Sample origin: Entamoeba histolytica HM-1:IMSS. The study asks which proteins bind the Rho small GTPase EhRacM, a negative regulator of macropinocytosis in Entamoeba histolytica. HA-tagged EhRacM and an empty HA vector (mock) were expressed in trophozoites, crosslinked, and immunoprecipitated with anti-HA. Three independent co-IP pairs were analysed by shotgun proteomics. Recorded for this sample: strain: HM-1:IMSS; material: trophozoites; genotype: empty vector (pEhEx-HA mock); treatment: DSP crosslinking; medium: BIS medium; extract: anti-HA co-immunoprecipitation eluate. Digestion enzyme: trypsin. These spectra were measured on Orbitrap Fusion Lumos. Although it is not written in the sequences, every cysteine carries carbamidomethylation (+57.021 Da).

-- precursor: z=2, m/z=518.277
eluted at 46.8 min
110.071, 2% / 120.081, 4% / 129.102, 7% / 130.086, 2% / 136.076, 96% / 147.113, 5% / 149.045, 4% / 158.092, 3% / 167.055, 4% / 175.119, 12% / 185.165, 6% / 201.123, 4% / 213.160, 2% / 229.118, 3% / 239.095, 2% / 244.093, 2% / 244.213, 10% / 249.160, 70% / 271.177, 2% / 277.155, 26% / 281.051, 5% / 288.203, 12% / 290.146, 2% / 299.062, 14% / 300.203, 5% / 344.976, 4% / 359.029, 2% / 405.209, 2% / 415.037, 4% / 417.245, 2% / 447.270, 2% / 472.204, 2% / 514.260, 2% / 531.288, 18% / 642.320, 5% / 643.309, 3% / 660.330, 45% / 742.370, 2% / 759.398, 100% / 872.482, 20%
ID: YLVENEIR
Estimated confidence: 0.99
Lower-ranked matches: none found
Molecular formula: C46H74N12O15; Share of listed intensity explained: 84%; Bonds covered: 7 of 7; Protein: Xaa-Pro dipeptidase (EHI_010070, C4M0S1); Position in protein: 423-430; Organism: Entamoeba histolytica; Residues the ladder does not order: none
Fragment matches: 175.119 -> y_1, 288.203 -> y_2, 417.245 -> y_3, 531.288 -> y_4, 660.330 -> y_5, 759.398 -> y_6, 872.482 -> y_7, 277.155 -> b_2, 158.092 -> y_1-NH3, 271.177 -> y_2-NH3, 514.260 -> y_4-NH3, 642.320 -> y_5-H2O, 643.309 -> y_5-NH3, 742.370 -> y_6-NH3, 249.160 -> a_2, 185.165 -> internal LV-CO, 201.123 -> internal VE-CO, 213.160 -> internal LV, 229.118 -> internal VE, 244.093 -> internal EN, 472.204 -> internal VENE, 136.076 -> imm(Y)